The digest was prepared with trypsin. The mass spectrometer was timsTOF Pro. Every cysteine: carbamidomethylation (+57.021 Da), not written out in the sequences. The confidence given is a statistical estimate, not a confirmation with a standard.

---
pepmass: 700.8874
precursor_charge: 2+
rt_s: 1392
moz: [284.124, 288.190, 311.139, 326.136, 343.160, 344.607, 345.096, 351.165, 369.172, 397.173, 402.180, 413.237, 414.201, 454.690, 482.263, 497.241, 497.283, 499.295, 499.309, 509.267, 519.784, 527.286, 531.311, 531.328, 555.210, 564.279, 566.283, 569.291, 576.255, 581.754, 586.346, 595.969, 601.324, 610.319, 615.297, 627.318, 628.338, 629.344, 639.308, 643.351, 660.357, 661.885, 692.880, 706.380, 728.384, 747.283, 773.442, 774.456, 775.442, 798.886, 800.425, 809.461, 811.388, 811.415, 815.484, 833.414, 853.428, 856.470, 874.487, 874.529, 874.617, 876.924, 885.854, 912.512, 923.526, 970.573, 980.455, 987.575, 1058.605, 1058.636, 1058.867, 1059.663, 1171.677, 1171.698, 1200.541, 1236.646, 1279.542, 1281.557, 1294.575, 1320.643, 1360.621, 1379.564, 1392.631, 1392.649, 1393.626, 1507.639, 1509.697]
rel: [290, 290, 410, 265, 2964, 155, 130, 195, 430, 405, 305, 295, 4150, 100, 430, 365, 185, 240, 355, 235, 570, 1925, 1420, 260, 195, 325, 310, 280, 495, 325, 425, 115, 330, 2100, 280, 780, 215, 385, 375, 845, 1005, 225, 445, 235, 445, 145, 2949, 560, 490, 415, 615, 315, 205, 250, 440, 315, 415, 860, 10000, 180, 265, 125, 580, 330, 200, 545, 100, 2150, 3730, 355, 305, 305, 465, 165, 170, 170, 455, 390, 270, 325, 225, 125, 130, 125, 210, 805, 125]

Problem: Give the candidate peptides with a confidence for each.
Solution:
- NDLAITLEN[Deamidated]GVLK [high]

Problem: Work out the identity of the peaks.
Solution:
531.311	y5+
660.357	y6+ +E
773.442	y7+ +L
874.487	y8+ +T
987.575	y9+ +I
1058.605	y10+ +A
1171.698	y11+ +L
586.346	y11++
343.160	b3+ +NDL
414.201	b4+ +A
527.286	b5+ +I
628.338	b6+ +T
856.470	y8-H2O+
326.136	b3-NH3+
397.173	b4-NH3+
509.267	b5-H2O+
610.319	b6-H2O+
853.428	b8-NH3+
1236.646	b12-H2O+
413.237	DLAI internal

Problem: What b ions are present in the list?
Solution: b3, b4, b5 and b6.

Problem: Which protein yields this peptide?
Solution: Cell wall protein PIR5 (BOH78_2721, A0A099P456, Pichia kudriavzevii), residues 183 to 195.

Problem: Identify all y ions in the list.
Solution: y5, y6, y7, y8, y9, y10 and y11.

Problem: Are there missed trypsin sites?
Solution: No missed cleavages.